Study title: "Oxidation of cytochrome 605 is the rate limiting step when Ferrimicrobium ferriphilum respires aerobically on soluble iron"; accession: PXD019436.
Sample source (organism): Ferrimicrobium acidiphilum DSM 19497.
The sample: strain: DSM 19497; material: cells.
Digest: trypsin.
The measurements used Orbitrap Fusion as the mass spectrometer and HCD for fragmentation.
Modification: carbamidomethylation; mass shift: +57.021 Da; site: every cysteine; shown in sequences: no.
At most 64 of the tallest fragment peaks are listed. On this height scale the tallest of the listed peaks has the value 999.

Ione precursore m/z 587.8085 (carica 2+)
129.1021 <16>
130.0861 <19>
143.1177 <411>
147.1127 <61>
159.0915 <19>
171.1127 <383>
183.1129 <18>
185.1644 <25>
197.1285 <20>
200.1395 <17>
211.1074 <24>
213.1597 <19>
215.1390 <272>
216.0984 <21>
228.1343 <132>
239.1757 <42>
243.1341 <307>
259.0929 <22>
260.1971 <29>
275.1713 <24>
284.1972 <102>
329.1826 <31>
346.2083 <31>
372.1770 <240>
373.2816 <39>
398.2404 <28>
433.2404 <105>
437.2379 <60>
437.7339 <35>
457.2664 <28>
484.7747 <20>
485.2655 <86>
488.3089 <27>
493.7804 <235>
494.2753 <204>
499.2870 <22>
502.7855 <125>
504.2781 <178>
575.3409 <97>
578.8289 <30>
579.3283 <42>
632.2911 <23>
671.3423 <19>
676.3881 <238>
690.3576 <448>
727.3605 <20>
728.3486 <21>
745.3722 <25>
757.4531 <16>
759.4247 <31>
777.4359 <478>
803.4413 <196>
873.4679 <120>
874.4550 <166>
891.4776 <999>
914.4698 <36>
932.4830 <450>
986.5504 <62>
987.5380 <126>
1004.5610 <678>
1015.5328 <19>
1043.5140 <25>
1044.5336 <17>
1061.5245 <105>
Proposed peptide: LEEIWASAQK [99%]
Modified residues: none; Chemical formula: C53H83N13O17; Monoisotopic mass: 1173.6030 Da; Share of listed intensity explained: 34%; Bond coverage: 9 of 9; Protein match: p-aminobenzoate N-oxygenase AurF (FEAC_14740, A0A0D8FUP8); Residues whose order the peaks leave open: none
Peaks accounted for:
129.10	y1-H2O
130.09	y1-NH3
147.11	y1
159.09	immonium W
215.14	a2
243.13	b2
275.17	y2
329.18	y3-NH3
346.21	y3
372.18	b3
433.24	y4
457.27	a4
485.27	b4
504.28	y5
671.34	b5
690.36	y6
803.44	y7
914.47	y8-H2O
932.48	y8
1043.51	y9-H2O
1061.52	y9
Likely interfering peptide: AVINTTSDLLK (2+), giving b2 171.11, y2 260.20, b3 284.20, y3 373.28, b4 398.24, y4 488.31, b5 499.29, y5 575.34, y6 676.39, y7 777.44, y8 891.48, y9 1004.56